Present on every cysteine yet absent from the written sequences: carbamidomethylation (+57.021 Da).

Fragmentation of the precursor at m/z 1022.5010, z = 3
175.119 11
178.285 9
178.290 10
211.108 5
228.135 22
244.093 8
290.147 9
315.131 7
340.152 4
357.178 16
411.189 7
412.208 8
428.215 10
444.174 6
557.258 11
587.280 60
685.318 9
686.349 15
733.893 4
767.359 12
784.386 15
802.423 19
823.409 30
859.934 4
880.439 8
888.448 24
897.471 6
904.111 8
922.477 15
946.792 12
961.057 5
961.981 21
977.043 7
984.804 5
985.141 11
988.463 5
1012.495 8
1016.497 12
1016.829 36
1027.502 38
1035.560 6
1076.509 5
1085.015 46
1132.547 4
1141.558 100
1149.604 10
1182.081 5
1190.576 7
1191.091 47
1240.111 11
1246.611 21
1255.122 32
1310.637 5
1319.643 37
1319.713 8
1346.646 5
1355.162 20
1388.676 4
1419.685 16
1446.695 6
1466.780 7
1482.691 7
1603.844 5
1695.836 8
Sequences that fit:
1) LNEAEQVLDMFGDHFGLNIVHVPAEDR (prob. 99%)
Mods: none | Monoisotopic mass: 3064.4713 Da | Bond coverage: 23 of 26 | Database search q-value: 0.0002 | Source protein: GMP synthase [glutamine-hydrolyzing] (guaA, P64295) | Organism: Escherichia coli | Observed mass: 3064.481 Da | Order not fixed by the main ion series: G16-L17, P23-E25
Identified fragments: y1 175.119 | y2 290.147 | y5 587.280 | y6 686.349 | y7 823.409 | y7 2+ 412.208 | y8 922.477 | y9 1035.560 | y10 1149.604 | y12 1319.713 | y13 1466.780 | y13 2+ 733.893 | y14 1603.844 | y14 2+ 802.423 | y15 2+ 859.934 | y16 2+ 888.448 | y17 2+ 961.981 | y18 2+ 1027.502 | y19 2+ 1085.015 | y20 2+ 1141.558 | y21 2+ 1191.091 | y22 2+ 1255.122 | y23 2+ 1319.643 | y24 2+ 1355.162 | y25 2+ 1419.685 | y25 3+ 946.792 | y26 3+ 984.804 | b2 228.135 | b3 357.178 | b4 428.215 | b5 557.258 | b6 685.318 | b7 784.386 | b8 897.471 | b9 1012.495 | b21 2+ 1190.576 | b22 2+ 1240.111 | b25 2+ 1388.676 | y19-NH3 2+ 1076.509 | y20-H2O 2+ 1132.547 | y22-NH3 2+ 1246.611 | y23-H2O 2+ 1310.637 | y24-NH3 2+ 1346.646 | b2-NH3 211.108 | b3-NH3 340.152 | b4-NH3 411.189 | b7-NH3 767.359 | b8-NH3 880.439 | parent-H2O 3+ 1016.497 | parent-NH3 3+ 1016.829 | internal NE 244.093 | internal NEA 315.131 | internal NEAE 444.174 | y26 3+ 13C 985.141

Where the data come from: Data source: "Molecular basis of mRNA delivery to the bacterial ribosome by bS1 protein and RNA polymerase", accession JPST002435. Source species: Escherichia coli. Sample details: fraction: peptide SEC fraction 7. Enzyme used for proteolysis: trypsin. Fragmentation: HCD; instrument: Orbitrap Fusion Lumos.